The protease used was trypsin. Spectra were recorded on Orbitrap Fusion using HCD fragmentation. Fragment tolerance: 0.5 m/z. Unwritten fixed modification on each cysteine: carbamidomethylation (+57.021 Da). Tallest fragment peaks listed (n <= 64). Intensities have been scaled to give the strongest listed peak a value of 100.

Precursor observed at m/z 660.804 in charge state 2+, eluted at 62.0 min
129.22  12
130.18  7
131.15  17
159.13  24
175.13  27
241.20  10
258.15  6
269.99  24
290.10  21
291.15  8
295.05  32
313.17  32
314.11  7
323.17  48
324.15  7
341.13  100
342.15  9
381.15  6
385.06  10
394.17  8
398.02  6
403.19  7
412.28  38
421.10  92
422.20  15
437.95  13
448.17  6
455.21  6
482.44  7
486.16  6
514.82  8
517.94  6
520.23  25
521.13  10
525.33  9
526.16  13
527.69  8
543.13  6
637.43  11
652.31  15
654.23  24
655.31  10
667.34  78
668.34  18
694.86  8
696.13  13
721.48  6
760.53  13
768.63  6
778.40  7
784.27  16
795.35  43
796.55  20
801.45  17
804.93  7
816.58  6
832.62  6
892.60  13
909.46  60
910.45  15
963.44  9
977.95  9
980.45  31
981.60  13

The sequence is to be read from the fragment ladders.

Precursor m/z = 660.804, charge = 2+, neutral mass = 1319.593 Da.

y series, read from the C-terminus, beginning at water plus a proton (19.018):
y1 175.13: +156.11 = R
y2 290.10: +114.97 = D
y3 421.10: +131.00 = M
y4 520.23: +99.13 = V
y5 667.34: +147.11 = F
y6 795.35: +128.01 = K/Q
y7 909.46: +114.11 = N
y8 980.45: +70.99 = A
From the end of the y ladder to the whole peptide (MH+): 340.15 = an unread stretch

b ladder as read from the N-terminus, with a proton (1.007) as the base:
b? 269.99: +268.98 = a gap, perhaps L/I + R
b? 341.13: +71.14 = A
b? 412.28: +71.15 = A
b? 526.16: +113.88 = N
b? 654.23: +128.07 = K/Q
b? 801.45: +147.22 = F

What the steps support is <gap 268.98>AAN(K/Q)FVMDR; they leave the rest open.

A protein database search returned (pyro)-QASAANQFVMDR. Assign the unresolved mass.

268.98 Da is (pyro)-QAS, whose residues add up to 269.101.
The whole peptide comes to 1319.593 Da, against 1319.593 measured.

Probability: 0.99
Annotated peaks: y1 = 175.13, b3 = 269.99, y2 = 290.10, a4 = 313.17, b4-18 = 323.17, b4 = 341.13, b5-18 = 394.17, y3-18 = 403.19, b5 = 412.28, y3 = 421.10, y3 iso1 = 422.20, y7(2+) = 455.21, y4 = 520.23, y4 iso1 = 521.13, b6 = 526.16, b7 = 654.23, b7 iso1 = 655.31, y5 = 667.34, y5 iso1 = 668.34, y6-17 = 778.40, b8-17 = 784.27, y6 = 795.35, b8 = 801.45, y7 = 909.46, y7 iso1 = 910.45, y8-17 = 963.44, y8 = 980.45, y8 iso1 = 981.60